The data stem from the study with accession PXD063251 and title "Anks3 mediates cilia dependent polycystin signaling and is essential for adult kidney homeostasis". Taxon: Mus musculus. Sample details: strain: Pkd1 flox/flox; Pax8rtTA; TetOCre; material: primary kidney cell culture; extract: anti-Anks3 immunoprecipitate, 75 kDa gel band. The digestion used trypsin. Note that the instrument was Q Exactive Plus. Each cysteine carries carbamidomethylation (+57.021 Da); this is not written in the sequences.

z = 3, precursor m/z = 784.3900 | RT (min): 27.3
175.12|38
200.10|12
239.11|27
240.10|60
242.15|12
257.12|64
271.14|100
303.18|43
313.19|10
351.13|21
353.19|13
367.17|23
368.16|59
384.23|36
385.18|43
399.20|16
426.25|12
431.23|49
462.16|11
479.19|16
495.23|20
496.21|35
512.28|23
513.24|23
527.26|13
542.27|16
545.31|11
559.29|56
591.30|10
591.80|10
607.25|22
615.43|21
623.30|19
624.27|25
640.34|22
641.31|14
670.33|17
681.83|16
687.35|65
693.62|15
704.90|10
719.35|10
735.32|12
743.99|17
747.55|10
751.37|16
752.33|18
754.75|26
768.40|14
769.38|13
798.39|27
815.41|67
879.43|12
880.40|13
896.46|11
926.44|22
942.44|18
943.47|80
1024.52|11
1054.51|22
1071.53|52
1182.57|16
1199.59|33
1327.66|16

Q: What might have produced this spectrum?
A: {"AAQLQQQQQQQQQQQQQQR": 0.99}

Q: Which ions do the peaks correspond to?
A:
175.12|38 y1
200.10|12 internal-AQ
239.11|27 n/a
240.10|60 n/a
242.15|12 internal-QL
257.12|64 internal-QQ
271.14|100 b3
303.18|43 y2
313.19|10 internal-AQL
351.13|21 n/a
353.19|13 n/a
367.17|23 n/a
368.16|59 n/a
384.23|36 b4
385.18|43 internal-QQQ
399.20|16 n/a
426.25|12 n/a
431.23|49 y3
462.16|11 n/a
479.19|16 n/a
495.23|20 n/a
496.21|35 n/a
512.28|23 b5
513.24|23 n/a
527.26|13 n/a
542.27|16 y4-NH3
545.31|11 n/a
559.29|56 y4
591.30|10 n/a
591.80|10 n/a
607.25|22 n/a
615.43|21 n/a
623.30|19 n/a
624.27|25 n/a
640.34|22 b6
641.31|14 n/a
670.33|17 y5-NH3
681.83|16 n/a
687.35|65 y5
693.62|15 n/a
704.90|10 n/a
719.35|10 n/a
735.32|12 n/a
743.99|17 n/a
747.55|10 n/a
751.37|16 b7-NH3
752.33|18 n/a
754.75|26 n/a
768.40|14 b7
769.38|13 n/a
798.39|27 y6-NH3
815.41|67 y6
879.43|12 b8-NH3
880.40|13 n/a
896.46|11 b8
926.44|22 y7-NH3
942.44|18 n/a
943.47|80 y7
1024.52|11 b9
1054.51|22 y8-NH3
1071.53|52 y8
1182.57|16 y9-NH3
1199.59|33 y9
1327.66|16 n/a

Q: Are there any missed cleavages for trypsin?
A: No site was missed.

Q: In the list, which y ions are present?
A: y1, y2, y3, y4, y5, y6, y7, y8 and y9.